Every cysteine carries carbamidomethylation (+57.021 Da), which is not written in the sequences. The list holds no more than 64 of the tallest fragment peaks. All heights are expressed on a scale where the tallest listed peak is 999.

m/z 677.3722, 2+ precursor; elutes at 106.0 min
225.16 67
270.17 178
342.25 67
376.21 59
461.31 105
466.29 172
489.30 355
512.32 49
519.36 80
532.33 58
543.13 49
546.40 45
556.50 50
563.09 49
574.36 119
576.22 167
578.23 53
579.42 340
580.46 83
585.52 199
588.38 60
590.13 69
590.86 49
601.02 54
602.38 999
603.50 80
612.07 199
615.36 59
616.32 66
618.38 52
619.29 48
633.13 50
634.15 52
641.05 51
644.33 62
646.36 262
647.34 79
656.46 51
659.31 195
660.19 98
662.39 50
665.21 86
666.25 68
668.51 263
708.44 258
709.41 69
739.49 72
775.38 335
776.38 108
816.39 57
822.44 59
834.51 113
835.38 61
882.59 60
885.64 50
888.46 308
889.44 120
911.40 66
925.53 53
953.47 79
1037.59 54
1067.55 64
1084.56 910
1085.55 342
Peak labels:
270.17 → b3
466.29 → b5
532.33 → y5
579.42 → b6
580.46 → b6 M+1
646.36 → y6
647.34 → y6 M+1
668.51 → precursor-H2O++
708.44 → b7
709.41 → b7 M+1
775.38 → y7
776.38 → y7 M+1
822.44 → b8
888.46 → y8
889.44 → y8 M+1
1037.59 → b10
1067.55 → y10-NH3
1084.56 → y10
1085.55 → y10 M+1
Possible peptides:
- GLVPVLENSQGQL, 0.99
PTMs: none; Error: -0.1 ppm; Intensity explained: 47%; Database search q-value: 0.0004; From protein: Glutathione S-transferase omega-1 (GSTO1, P78417); Species: Homo sapiens; Stretches of unproven order: G1-V3, P4-V5, S9-Q10, G11-L13

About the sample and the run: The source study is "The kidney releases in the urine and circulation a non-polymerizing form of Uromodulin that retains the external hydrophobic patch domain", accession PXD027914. The sample derives from Homo sapiens. Recorded for this sample: method: Orbitrap Fusion Lumos, chymotrypsin digest, CID. Digestion of the proteins employed chymotrypsin. Dissociation method: CID. Fragment tolerance: 0.5 m/z.